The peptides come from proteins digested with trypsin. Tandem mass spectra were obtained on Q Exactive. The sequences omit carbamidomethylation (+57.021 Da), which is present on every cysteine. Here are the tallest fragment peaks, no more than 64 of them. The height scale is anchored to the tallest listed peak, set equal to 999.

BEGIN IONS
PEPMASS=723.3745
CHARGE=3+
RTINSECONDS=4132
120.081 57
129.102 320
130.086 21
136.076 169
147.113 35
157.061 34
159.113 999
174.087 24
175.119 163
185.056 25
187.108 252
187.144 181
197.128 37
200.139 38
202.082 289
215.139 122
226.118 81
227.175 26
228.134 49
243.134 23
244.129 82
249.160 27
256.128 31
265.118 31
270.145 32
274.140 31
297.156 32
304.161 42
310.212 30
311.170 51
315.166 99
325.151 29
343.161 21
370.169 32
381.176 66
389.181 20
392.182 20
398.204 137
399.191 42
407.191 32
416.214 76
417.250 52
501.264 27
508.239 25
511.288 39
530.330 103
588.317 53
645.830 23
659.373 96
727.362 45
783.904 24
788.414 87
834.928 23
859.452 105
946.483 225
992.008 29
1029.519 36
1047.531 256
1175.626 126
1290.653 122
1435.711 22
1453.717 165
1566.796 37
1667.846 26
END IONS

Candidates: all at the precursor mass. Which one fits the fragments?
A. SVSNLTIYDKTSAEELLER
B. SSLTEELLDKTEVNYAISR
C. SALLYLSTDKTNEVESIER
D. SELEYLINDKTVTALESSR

A, sequence SVSNLTIYDKTSAEELLER. Compare the matched b and y ions: 21 for A, 1 for B, 3 for C and 1 for D.

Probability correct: 99%
Assignments:
175.12,y1
304.16,y2
417.25,y3
530.33,y4
659.37,y5
788.41,y6
859.45,y7
946.48,y8
1047.53,y9
1175.63,y10
588.32,y10++
1290.65,y11
645.83,y11++
1453.72,y12
727.36,y12++
1566.80,y13
783.90,y13++
1667.85,y14
187.11,b2
274.14,b3
501.26,b5
1029.52,y9-H2O
1435.71,y12-H2O
256.13,b3-H2O
370.17,b4-H2O
159.11,a2
174.09,internal SN-CO
187.14,internal LT-CO
197.13,internal LT-H2O
200.14,internal NL-CO
202.08,internal SN
215.14,internal LT
227.18,internal LL
228.13,internal NL
243.13,internal EL
244.13,internal DK
297.16,internal SNL-H2O
315.17,internal SNL
392.18,internal IYD
407.19,internal YDK
416.21,internal SNLT
508.24,internal YDKT
136.08,Imm-Y